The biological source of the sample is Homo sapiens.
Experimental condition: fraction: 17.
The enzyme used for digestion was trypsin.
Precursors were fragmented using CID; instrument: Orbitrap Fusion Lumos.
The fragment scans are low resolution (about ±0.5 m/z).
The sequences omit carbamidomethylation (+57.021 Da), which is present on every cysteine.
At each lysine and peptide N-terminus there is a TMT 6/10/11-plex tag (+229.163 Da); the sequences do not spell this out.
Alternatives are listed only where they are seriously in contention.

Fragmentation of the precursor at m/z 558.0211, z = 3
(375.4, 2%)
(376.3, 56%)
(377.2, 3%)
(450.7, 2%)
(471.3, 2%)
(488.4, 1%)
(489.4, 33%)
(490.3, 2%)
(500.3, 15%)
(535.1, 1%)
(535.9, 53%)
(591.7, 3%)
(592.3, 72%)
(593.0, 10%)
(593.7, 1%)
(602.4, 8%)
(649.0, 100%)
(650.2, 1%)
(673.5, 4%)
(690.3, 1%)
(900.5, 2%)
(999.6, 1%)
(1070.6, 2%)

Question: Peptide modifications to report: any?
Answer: No, nothing to report.

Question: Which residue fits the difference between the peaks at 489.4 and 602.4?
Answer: A gap of 113.0 fits leucine or isoleucine (L/I), residue mass 113.1.

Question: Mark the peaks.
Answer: 376.3 -> y(1); 489.4 -> y(2); 602.4 -> y(3); 673.5 -> y(4); 900.5 -> b(6); 999.6 -> b(7); 500.3 -> b(7)++; 1070.6 -> b(8); 535.9 -> b(8)++; 592.3 -> b(9)++; 649.0 -> b(10)++; 471.3 -> y(2)-H2O; 377.2 -> y(1) iso1; 490.3 -> y(2) iso1

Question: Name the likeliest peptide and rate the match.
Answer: DIMTPLVALLK, very strong

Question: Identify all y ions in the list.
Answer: y1, y2, y3 and y4.